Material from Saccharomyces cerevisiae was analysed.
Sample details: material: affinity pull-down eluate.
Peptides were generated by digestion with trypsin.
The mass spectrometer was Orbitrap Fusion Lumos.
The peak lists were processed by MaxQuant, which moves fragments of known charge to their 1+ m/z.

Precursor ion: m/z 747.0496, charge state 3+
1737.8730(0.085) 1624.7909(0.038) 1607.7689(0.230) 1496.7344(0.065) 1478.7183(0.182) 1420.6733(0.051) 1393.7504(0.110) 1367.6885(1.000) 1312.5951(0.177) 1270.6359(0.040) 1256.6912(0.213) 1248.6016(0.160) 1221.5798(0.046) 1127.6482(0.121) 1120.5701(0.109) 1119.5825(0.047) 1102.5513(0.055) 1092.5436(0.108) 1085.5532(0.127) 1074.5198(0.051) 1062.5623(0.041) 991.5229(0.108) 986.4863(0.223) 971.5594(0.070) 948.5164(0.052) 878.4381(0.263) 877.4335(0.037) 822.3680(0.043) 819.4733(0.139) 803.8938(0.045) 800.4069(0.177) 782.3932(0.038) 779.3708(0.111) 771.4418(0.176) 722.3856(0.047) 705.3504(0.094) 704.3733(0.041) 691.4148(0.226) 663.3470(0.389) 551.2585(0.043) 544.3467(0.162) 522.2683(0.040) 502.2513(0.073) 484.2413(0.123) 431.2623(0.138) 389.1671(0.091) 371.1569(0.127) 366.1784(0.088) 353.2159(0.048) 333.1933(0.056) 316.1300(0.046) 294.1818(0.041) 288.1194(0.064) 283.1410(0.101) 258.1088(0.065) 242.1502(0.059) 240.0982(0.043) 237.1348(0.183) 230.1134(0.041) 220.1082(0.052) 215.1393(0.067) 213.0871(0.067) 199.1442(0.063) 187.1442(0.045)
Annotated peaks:
  187.1442 TL-CO internal
  215.1393 TL internal
  230.1134 QE-CO internal
  240.0982 QE-H2O internal
  242.1502 IQ internal
  258.1088 QE internal
  283.1410 PGQ internal
  288.1194 b3
  294.1818 y2
  371.1569 b4-H2O
  389.1671 b4
  484.2413 b5-H2O
  502.2513 b5
  663.3470 y6
  705.3504 PGQVWH internal
  782.3932 y7-H2O
  800.4069 y7
  803.8938 y14-H2O++
  986.4863 y8
  1085.5532 y9
  1270.6359 y11
  1367.6885 y12
  1478.7183 y13-H2O
  1496.7344 y13
  1607.7689 y14-NH3
  1624.7909 y14
  1737.8730 y15
Proposed peptide: SAETLIQEPGQVWHPNSAFK 0.90
PTMs: none
Formula: C101H151N27O31
Calculated mass: 2238.1069 Da
Mass error: +8.9 ppm
Intensity explained: 51%
Bond coverage: 12 of 19
Taxon: Saccharomyces cerevisiae
Neutral mass: 2238.127 Da
Residues the ladder does not order: S1-E3, G10-Q11, P15-A18, F19-K20